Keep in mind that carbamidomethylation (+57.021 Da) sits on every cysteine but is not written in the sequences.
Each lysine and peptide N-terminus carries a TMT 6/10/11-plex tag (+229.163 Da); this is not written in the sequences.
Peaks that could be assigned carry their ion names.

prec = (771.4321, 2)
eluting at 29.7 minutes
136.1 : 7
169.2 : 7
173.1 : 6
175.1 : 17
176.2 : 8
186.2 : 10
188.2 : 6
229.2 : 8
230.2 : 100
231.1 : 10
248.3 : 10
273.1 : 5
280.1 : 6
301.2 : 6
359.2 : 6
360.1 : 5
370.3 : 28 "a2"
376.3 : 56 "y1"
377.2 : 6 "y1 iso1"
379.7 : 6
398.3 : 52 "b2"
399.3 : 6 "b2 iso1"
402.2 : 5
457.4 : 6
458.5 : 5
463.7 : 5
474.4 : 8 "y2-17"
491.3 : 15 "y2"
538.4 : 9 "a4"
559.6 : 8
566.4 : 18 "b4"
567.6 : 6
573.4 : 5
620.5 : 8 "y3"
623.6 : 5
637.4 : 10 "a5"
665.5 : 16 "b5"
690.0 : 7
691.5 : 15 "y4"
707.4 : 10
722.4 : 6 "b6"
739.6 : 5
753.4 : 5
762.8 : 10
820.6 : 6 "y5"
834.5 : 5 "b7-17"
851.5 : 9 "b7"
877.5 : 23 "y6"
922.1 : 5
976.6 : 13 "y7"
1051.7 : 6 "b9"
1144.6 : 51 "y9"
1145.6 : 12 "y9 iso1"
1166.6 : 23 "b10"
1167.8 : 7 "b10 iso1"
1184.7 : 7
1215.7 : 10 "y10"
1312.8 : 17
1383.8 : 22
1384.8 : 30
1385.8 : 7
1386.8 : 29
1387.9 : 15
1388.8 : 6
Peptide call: PAPAVGEAEDK
Confidence: 99%
PTMs: only the fixed ones | Theoretical neutral mass: 1540.8503 Da | Share of listed intensity explained: 49% | Bond coverage: 9 of 10 | Species: Homo sapiens | Neutral mass: 1540.850 Da

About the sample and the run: The sample originates from Homo sapiens. Protein digestion was performed with trypsin. Instrument: Orbitrap Fusion, HCD. Expect fragment mass errors of up to 0.5 m/z.